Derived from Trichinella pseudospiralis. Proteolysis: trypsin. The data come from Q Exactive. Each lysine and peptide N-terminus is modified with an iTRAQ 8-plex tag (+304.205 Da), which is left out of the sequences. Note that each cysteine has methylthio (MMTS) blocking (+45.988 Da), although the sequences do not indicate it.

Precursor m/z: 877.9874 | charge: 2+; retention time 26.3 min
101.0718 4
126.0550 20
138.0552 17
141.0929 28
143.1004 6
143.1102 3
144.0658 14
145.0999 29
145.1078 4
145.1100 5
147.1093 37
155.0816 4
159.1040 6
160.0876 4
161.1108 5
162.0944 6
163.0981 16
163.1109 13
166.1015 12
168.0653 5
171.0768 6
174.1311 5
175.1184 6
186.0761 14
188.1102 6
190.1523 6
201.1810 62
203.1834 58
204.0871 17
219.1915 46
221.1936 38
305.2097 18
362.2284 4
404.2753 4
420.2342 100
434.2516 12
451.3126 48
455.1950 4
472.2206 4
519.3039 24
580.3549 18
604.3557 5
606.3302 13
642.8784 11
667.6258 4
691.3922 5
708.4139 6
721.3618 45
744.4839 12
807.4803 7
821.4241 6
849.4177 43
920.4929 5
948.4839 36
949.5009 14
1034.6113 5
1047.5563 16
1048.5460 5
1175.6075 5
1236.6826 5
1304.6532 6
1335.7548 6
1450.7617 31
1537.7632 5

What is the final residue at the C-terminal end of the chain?
That is lysine (K).

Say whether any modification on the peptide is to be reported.
No, none to report.

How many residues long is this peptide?
It contains 10 residues.

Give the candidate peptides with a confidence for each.
DVSDQVVQEK - 99%

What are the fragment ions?
305.2097 [intact tag], 420.2342 [b(1)], 451.3126 [y(1)], 519.3039 [b(2)], 580.3549 [y(2)], 606.3302 [b(3)], 691.3922 [y(3)-NH3], 708.4139 [y(3)], 721.3618 [b(4)], 807.4803 [y(4)], 821.4241 [a(5)], 849.4177 [b(5)], 920.4929 [a(6)], 948.4839 [b(6)], 1034.6113 [y(6)], 1047.5563 [b(7)], 1175.6075 [b(8)], 1304.6532 [b(9)]